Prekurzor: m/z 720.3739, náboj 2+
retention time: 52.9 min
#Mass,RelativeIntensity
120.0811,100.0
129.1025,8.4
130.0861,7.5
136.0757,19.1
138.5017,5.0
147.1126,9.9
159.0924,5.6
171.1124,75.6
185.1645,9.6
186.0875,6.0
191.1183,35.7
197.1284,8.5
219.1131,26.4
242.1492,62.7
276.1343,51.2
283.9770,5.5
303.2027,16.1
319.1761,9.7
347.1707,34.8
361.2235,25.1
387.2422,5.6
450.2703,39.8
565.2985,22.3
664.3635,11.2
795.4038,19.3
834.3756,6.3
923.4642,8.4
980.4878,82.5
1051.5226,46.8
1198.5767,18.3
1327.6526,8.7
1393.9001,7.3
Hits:
1. IGAFAGQMVDFGVK (very high)
Modified residues: none; Formula: C66H102N16O18S; Calculated monoisotopic mass: 1438.7279 Da; Matched intensity: 83%; Protein match: D-3-phosphoglycerate dehydrogenase (CCNA_03322, A0A0H3CCT7); Residues: 336-349; Measured neutral mass: 1438.733 Da
Annotated peaks: y1 +K = 147.1126, y3 +GV = 303.2027, y4 +F = 450.2703, y5 +D = 565.2985, y6 +V = 664.3635, y7 +M = 795.4038, y8 +Q = 923.4642, y9 +G = 980.4878, y10 +A = 1051.5226, b2 +IG = 171.1124, b3 +A = 242.1492, y1-H2O = 129.1025, y1-NH3 = 130.0861, int(GQ) = 186.0875, int(AF-CO) = 191.1183, int(AF) = 219.1131, int(GAF) = 276.1343, int(GAFA) = 347.1707, imm. F = 120.0811

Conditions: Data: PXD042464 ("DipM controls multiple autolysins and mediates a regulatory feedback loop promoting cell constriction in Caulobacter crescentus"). Sample from Caulobacter vibrioides. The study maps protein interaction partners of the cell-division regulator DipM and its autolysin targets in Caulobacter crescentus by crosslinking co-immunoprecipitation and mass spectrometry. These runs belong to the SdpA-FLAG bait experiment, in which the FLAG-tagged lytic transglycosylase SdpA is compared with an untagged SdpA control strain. The protein sample was treated with trypsin for digestion. Run on Q Exactive Plus, fragmented with HCD.